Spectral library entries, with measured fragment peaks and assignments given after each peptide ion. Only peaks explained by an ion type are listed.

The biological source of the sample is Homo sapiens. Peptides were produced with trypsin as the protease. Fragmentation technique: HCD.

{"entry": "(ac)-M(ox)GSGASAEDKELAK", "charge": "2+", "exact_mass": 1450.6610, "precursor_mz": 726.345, "moz": [129.104, 130.088, 147.115, 159.078, 162.060, 190.056, 200.142, 216.100, 218.153, 247.078, 270.111, 273.122, 316.099, 327.134, 331.237, 334.108, 373.123, 391.135, 398.173, 442.270, 460.281, 462.172, 495.766, 531.285, 559.794, 588.381, 603.315, 622.823, 631.821, 694.347, 703.407, 717.342, 832.454, 903.492, 990.522, 1061.561, 1118.588, 1121.454, 1262.639], "height": [25, 20, 30, 4, 8, 100, 6, 4, 31, 33, 5, 8, 10, 18, 24, 6, 72, 34, 9, 5, 21, 22, 8, 6, 8, 42, 6, 17, 47, 83, 24, 16, 26, 34, 79, 10, 40, 9, 28], "label": ["y1-H2O", "y1-NH3", "y1", "int(AS)", "a1", "b1", "y2-H2O", "int(SGA)", "y2", "b2", "b3-CH4SO", "int(GSGA)", "b3-H2O", "b4-CH4SO", "y3", "b3", "b4-H2O", "b4", "b5-CH4SO", "y4-H2O", "y4", "b5", "y9^2", "y10^2", "y11^2", "y5", "y12^2", "y13-H2O^2", "y13^2", "prec-CH4SO^2", "y6", "prec-H2O^2", "y7", "y8", "y9", "y10", "y11", "b11", "y13"]}
Conf.: very high, 99%